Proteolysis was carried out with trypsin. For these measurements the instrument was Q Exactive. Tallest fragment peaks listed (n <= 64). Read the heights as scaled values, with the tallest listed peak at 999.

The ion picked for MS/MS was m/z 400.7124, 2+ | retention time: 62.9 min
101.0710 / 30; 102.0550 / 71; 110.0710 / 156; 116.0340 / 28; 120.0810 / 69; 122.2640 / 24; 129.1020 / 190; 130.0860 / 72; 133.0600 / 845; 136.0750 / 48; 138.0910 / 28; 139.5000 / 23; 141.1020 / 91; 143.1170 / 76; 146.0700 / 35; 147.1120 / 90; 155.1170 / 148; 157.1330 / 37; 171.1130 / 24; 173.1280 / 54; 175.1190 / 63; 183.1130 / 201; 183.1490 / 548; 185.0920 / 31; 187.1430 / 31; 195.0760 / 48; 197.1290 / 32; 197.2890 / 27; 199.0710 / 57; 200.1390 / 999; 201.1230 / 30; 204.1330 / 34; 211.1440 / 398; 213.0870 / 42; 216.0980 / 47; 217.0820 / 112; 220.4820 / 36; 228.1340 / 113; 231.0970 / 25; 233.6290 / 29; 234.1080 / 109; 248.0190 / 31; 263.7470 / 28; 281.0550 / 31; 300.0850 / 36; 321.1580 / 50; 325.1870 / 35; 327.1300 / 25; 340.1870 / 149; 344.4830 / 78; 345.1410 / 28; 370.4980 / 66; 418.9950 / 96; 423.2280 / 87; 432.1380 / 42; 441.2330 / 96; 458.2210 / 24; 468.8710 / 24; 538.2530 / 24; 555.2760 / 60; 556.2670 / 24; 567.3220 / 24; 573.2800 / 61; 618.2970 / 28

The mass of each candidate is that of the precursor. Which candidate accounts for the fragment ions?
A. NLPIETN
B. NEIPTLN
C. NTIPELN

Candidate A, NLPIETN.

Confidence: 90%
Identified fragments:
- imm(E), 102.0550
- y1-NH3, 116.0340
- y1, 133.0600
- a2, 200.1390
- y2-H2O, 216.0980
- y2-NH3, 217.0820
- b2, 228.1340
- y2, 234.1080
- b3, 325.1870
- PIE internal, 340.1870
- y3-H2O, 345.1410
- PIET internal, 441.2330
- y4-H2O, 458.2210
- y5-H2O, 555.2760
- y5-NH3, 556.2670
- b5, 567.3220
- y5, 573.2800